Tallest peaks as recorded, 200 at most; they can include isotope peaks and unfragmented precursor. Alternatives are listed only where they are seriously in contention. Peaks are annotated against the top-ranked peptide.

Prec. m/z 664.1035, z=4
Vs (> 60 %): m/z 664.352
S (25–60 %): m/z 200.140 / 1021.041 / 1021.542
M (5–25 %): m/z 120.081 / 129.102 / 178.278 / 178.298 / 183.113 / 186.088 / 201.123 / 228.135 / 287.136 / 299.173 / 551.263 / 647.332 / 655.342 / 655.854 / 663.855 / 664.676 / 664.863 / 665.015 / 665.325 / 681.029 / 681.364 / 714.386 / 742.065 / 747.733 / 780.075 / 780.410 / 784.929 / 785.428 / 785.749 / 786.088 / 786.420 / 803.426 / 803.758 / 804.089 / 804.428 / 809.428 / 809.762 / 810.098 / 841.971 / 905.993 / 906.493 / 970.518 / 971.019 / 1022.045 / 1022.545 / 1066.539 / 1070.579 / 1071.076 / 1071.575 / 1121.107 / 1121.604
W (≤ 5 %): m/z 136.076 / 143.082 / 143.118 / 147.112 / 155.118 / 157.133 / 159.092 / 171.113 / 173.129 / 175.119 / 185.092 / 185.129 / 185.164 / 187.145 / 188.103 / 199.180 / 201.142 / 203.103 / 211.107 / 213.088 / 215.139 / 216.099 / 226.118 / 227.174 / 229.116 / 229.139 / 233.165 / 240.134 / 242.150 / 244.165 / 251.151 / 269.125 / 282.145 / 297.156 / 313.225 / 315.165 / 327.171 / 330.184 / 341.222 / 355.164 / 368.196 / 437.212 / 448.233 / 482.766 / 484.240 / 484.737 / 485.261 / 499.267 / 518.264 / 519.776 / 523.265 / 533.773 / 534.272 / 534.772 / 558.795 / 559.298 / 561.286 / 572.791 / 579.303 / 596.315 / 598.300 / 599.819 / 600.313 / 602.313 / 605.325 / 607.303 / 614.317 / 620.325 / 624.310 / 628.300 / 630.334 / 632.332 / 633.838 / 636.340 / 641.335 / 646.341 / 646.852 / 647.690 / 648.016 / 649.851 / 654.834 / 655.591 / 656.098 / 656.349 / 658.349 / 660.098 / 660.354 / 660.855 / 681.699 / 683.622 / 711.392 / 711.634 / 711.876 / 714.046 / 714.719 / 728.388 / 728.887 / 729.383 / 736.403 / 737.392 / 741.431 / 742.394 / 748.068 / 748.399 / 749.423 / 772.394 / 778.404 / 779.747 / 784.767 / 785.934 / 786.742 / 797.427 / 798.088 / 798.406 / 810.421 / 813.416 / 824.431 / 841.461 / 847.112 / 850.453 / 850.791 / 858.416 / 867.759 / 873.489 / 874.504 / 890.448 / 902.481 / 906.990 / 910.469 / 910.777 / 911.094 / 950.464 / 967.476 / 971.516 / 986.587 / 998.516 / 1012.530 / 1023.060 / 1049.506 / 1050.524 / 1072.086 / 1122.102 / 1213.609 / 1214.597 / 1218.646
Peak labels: 120.081 is Imm-F, 157.133 is internal LA-CO, 173.129 is internal TV-CO, 175.119 is y(1), 183.113 is internal TV-H2O, 185.129 is internal LA, 186.088 is internal AN, 188.103 is internal NT-CO, 199.180 is internal IL-CO, 200.140 is a(2), 201.123 is internal TV, 201.142 is a(2) M+1, 211.107 is b(2)-NH3, 216.099 is internal NT, 227.174 is internal IL, 228.135 is b(2), 229.139 is b(2) M+1, 282.145 is b(3)-NH3, 287.136 is y(2)-NH3, 297.156 is internal NTV-H2O, 299.173 is b(3), 315.165 is internal NTV, 482.766 is y(8)^2, 485.261 is internal EEIL, 596.315 is b(6)-NH3, 599.819 is y(10)^2, 655.342 is y(11)-NH3^2, 681.029 is y(17)^3, 681.364 is y(17)^3 M+1, 681.699 is y(17)^3 M+2, 714.046 is y(18)^3, 714.386 is b(7), 728.388 is b(13)^2, 728.887 is b(13)^2 M+1, 729.383 is b(13)^2 M+2, 747.733 is y(19)^3, 748.068 is y(19)^3 M+1, 748.399 is y(19)^3 M+2, 749.423 is y(6), 784.929 is y(13)^2, 785.428 is y(13)^2 M+1, 785.749 is y(20)^3, 785.934 is y(13)^2 M+2, 786.088 is y(20)^3 M+1, 786.420 is y(20)^3 M+2, 809.428 is y(21)^3, 809.762 is y(21)^3 M+1, 810.098 is y(21)^3 M+2, 841.461 is y(14)^2, 847.112 is y(22)^3, 905.993 is y(15)^2, 906.493 is y(15)^2 M+1, 906.990 is y(15)^2 M+2, 970.518 is y(16)^2, 971.019 is y(16)^2 M+1, 971.516 is y(16)^2 M+2, 1012.530 is y(17)-NH3^2, 1021.041 is y(17)^2, 1021.542 is y(17)^2 M+1, 1022.045 is y(17)^2 M+2, 1022.545 is y(17)^2 M+3, 1070.579 is y(18)^2, 1071.076 is y(18)^2 M+1, 1071.575 is y(18)^2 M+2, 1072.086 is y(18)^2 M+3, 1121.107 is y(19)^2, 1121.604 is y(19)^2 M+1, 1122.102 is y(19)^2 M+2
Sequences that fit:
- NLANTVTEEILEKSFSQFGKLER | high, 99%
Elemental formula: C117H189N31O39 | Theoretical neutral mass: 2652.3759 Da | Explained intensity: 46% | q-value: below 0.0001 | Source protein: Heterogeneous nuclear ribonucleoprotein Q (Syncrip, Q7TMK9) | Protein positions: 344-366 | Organism: Mus musculus | Precursor neutral mass: 2652.385 Da

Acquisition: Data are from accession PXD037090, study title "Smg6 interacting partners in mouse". Sample origin: Mus musculus. Sample details: material: chromatoid body from testis; genotype: control (Smg6 floxed, Ngn3-Cre negative); extract: DDX4 immunoprecipitation (chromatoid body isolation). Digestion: trypsin. Instrument used: LTQ Orbitrap Elite. Fragmentation used: HCD.